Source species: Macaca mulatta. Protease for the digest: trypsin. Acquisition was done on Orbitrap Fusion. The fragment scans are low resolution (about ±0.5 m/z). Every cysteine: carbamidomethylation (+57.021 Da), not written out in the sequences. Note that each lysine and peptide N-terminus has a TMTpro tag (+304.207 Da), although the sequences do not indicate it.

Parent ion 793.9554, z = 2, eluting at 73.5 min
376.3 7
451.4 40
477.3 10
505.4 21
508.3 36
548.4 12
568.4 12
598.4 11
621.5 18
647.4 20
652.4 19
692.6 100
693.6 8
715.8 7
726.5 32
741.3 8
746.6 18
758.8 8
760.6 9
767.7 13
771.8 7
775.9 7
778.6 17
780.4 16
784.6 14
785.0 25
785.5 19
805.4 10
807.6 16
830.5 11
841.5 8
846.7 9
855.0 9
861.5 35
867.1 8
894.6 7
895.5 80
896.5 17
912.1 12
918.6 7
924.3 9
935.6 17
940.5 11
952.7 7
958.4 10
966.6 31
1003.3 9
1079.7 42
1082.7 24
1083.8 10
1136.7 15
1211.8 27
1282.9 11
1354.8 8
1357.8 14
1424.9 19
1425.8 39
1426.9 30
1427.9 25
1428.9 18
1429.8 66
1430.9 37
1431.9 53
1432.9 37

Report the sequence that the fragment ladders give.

For precursor m/z 793.9554 and charge 2+: neutral mass 1585.896 Da.

The y series goes from the C-terminus, and its starting value is water plus a proton (19.018):
y1 451.4: +432.4 = K(+304.21)
y2 508.3: +56.9 = G
y3 621.5: +113.2 = L/I
y4 692.6: +71.1 = A
y5 807.6: +115.0 = D
y6 935.6: +128.0 = Q
y7 1082.7: +147.1 = F
y8 1211.8: +129.1 = E
What remains between the final y ion and the whole peptide (MH+)? 375.1 = A with the terminal +304.21

Stepping through the b ions from the N-terminus, beginning from a proton (1.007):
b1 376.3: +375.3 = A with the terminal +304.21
b2 505.4: +129.1 = E
b3 652.4: +147.0 = F
b4 780.4: +128.0 = Q
b5 895.5: +115.1 = D
b6 966.6: +71.1 = A
b7 1079.7: +113.1 = L/I
b8 1136.7: +57.0 = G
From the final b ion to the full peptide (MH+, water subtracted): 432.2 = K(+304.21)

AEFQDALGK, calculated mass 1585.896 Da, is the peptide that was matched. The ladders do not distinguish L from I.

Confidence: 99%
Ion assignments:
ion	m/z
y1 +K	451.4
y2 +G	508.3
y3 +L	621.5
y4 +A	692.6
y5 +D	807.6
y6 +Q	935.6
y7 +F	1082.7
y8 +E	1211.8
b1 +A	376.3
b2 +E	505.4
b3 +F	652.4
b4 +Q	780.4
b5 +D	895.5
b6 +A	966.6
b7 +L	1079.7
b8 +G	1136.7
y6-17	918.6
a2	477.3
precursor-18^2+	785.0
y4 isotope	693.6
b5 isotope	896.5
y7 isotope	1083.8